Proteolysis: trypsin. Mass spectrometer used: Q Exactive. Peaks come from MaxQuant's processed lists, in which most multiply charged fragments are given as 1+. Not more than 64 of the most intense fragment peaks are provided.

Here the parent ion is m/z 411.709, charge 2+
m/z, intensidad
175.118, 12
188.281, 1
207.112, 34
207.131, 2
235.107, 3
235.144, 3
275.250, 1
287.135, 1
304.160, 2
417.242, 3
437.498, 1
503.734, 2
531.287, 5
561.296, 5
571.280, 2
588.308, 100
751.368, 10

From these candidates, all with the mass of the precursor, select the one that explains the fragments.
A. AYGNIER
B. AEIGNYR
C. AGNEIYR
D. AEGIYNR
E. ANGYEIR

The peptide is AYGNIER (A).

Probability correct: 99%
Matched peaks:
588.308 → y5
207.112 → a2
175.118 → y1
751.368 → y6
531.287 → y4
235.107 → b2
417.242 → y3
571.280 → y5-NH3
304.160 → y2
287.135 → y2-NH3